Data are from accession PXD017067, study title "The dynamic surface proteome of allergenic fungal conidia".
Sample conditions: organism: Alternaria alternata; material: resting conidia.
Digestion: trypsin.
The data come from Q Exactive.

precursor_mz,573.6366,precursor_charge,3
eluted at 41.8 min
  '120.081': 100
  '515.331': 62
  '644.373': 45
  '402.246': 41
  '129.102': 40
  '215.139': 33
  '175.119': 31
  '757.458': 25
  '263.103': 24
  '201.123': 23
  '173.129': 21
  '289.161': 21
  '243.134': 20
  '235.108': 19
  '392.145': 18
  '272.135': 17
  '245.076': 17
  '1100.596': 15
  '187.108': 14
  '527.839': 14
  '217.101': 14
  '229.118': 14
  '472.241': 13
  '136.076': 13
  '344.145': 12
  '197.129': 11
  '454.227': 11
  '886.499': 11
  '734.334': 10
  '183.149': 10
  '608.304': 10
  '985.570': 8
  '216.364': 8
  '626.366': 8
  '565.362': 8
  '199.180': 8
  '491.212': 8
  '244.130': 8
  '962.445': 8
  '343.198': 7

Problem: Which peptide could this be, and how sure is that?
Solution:
1) FDEVKDVELELLNR | near certain

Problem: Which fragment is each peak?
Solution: F immonium = 120.081 | y_1+ = 175.119 | int(EV-CO) = 201.123 | int(EL-CO) = 215.139 | int(EV) = 229.118 | a_2+ = 235.108 | int(EL) = 243.134 | int(KD) = 244.130 | int(DE) = 245.076 | b_2+ = 263.103 | y_2-NH3+ = 272.135 | y_2+ = 289.161 | int(VKD) = 343.198 | int(DEV) = 344.145 | b_3+ = 392.145 | y_3+ = 402.246 | int(DEVK) = 472.241 | b_4+ = 491.212 | y_4+ = 515.331 | y_5-H2O+ = 626.366 | y_5+ = 644.373 | b_6+ = 734.334 | y_6+ = 757.458 | y_7+ = 886.499 | b_8+ = 962.445 | y_8+ = 985.570 | y_9+ = 1100.596

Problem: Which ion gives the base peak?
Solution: You are looking at F immonium at m/z 120.081, which corresponds to the immonium ion of phenylalanine.

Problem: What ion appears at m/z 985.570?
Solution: The peak at m/z 985.570 is the ion y_8+, which here means the last 8 residues (VELELLNR), charge 1+.

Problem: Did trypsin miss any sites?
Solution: 1; cleavage was missed after K5.

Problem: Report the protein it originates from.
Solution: glycine--tRNA ligase (AA0117_g6158, A0A4V1WRU0, Alternaria alternata), residues 288 to 301 (shared; other genes: 1).